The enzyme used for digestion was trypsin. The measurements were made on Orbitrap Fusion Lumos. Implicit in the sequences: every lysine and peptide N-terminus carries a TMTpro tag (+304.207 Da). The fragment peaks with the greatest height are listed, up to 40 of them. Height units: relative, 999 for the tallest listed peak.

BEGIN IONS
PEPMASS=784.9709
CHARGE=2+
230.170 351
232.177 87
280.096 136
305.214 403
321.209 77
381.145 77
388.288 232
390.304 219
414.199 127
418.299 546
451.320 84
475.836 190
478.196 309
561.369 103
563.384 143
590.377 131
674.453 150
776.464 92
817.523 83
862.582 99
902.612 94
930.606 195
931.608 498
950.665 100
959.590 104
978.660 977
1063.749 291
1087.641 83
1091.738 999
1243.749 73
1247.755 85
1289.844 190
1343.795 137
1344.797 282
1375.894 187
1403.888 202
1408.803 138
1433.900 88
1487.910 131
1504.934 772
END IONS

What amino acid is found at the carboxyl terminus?
Methionine, symbol M.

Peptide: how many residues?
It contains 8 residues.

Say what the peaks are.
280.096 → y2 +NM[Oxidation]
381.145 → y3 +T
478.196 → y4 +P
418.299 → b1 +L
978.660 → b3 +QK
1091.738 → b4 +L
1289.844 → b6 +PT
1403.888 → b7 +N
414.199 → y4-CH4SO
959.590 → y6-CH4SO
1087.641 → y7-CH4SO
390.304 → a1
950.665 → a3
1063.749 → a4
1375.894 → a7
776.464 → parent-NH3²⁺
561.369 → internal QK
674.453 → internal QKL
305.214 → tag ion

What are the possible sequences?
LQKLPTNM[Oxidation] (prob. 99%)

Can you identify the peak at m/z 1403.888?
At m/z 1403.888: b7, corresponding to the first 7 residues (LQKLPTN), charge 1+.

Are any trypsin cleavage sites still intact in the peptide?
Count: 1. Location: after K3.

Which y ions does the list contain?
y2, y3 and y4.

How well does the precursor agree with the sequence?
The deviation from the calculated m/z of 784.9699 is +1.2 ppm.